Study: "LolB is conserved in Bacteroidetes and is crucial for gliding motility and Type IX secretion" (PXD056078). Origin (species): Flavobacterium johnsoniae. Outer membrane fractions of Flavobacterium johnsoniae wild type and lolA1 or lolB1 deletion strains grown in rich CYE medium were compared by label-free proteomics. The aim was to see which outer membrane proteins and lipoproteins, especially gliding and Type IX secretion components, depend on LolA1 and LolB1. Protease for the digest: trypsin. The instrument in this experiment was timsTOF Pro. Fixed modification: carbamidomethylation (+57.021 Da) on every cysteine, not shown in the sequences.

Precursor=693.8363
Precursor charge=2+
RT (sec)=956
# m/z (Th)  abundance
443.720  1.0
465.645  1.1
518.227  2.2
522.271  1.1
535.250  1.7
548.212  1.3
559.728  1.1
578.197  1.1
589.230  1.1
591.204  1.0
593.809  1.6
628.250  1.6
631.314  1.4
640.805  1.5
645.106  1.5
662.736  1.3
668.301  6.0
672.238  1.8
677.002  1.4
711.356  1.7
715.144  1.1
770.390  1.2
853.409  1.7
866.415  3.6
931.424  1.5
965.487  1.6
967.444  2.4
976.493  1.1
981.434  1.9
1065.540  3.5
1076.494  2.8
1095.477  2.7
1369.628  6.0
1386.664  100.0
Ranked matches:
1. KYNEAIESYNR (low)
Peaks accounted for: 518.227: b_4-NH3+, 535.250: b_4+, 668.301: y_5+, 1386.664: precursor+